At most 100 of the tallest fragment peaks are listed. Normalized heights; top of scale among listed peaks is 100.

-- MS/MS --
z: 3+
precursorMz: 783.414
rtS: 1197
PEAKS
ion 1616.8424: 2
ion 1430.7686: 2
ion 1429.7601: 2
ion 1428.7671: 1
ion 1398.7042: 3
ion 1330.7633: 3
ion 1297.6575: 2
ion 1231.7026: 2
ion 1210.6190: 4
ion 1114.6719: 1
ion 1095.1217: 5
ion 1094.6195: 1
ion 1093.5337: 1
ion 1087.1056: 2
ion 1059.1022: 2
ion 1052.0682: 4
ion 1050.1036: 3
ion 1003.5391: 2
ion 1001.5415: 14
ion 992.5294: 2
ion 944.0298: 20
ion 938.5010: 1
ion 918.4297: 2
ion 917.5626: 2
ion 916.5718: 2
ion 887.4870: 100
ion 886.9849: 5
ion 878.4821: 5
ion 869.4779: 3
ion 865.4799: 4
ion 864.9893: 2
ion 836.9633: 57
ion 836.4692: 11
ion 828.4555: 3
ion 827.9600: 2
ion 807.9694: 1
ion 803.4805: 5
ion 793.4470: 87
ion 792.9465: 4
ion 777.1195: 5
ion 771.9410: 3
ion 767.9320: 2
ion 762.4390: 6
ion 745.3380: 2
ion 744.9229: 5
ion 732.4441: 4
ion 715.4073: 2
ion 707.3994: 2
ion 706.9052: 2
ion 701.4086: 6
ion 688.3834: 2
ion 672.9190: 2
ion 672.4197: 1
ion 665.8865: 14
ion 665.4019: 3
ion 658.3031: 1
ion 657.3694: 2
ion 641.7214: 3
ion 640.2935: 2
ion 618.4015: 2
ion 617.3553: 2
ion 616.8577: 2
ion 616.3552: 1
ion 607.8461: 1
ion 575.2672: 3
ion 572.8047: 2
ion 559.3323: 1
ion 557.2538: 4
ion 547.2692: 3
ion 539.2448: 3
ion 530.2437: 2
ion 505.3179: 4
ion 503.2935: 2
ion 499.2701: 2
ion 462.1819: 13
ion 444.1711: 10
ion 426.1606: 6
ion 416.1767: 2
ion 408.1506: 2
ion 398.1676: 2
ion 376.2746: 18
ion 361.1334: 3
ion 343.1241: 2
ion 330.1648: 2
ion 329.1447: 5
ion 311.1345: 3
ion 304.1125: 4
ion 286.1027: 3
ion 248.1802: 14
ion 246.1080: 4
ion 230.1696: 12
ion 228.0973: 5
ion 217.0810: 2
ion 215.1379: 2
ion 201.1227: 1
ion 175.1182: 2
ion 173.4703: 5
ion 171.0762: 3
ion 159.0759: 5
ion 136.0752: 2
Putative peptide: TGSTDITSPSAPQLRPFTDK(tmt)
Conf.: 99%
Not ruled out: none
Modifications: a TMT 6/10/11-plex tag on K20; Chemical formula: C99[13C]4H167N26[15N]O35; Theoretical neutral mass: 2347.2222 Da; Matched intensity: 72%; Bond coverage: 13 of 19; Organism: Chaetomium thermophilum; Neutral mass: 2347.220 Da; Order not shown by the fragments: T1-G2, Q13-R15, P16-D19
Explained peaks: 887.4870 -> y14^2; 793.4470 -> y12^2; 836.9633 -> y13^2; 944.0298 -> y15^2; 376.2746 -> y1; 665.8865 -> y9^2; 1001.5415 -> y16^2; 462.1819 -> b5; 230.1696 -> intact tag; 836.4692 -> y5; 444.1711 -> b5-18; 701.4086 -> y10^2; 878.4821 -> y14-18^2; 159.0759 -> b2; 228.0973 -> b3-18; 744.9229 -> y11^2; 329.1447 -> b4-18; 246.1080 -> b3; 304.1125 -> internal STD; 1052.0682 -> y17^2; 557.2538 -> b6-18; 1330.7633 -> y9; 828.4555 -> y13-17^2; 286.1027 -> internal STD-18; 547.2692 -> a6; 575.2672 -> b6; 361.1334 -> internal GSTD; 617.3553 -> y8^2; 657.3694 -> y9-17^2; 215.1379 -> internal IT; 827.9600 -> y13-18^2; 217.0810 -> internal TD; 330.1648 -> internal TDI; 745.3380 -> b8-18; 992.5294 -> y16-18^2; 658.3031 -> b7-18

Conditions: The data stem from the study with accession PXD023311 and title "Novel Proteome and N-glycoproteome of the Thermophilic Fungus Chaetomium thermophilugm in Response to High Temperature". Material from Thermochaetoides thermophila was analysed. Conditions of this sample: strain: CGMCC 3.17990; material: mycelium; medium: CCM medium; time: 3 days growth; temperature: 30, 50 and 55 °C mixed in one TMT set; fraction: 2. Digestion of the proteins employed trypsin. Instrument: Q Exactive Plus; fragmentation: HCD.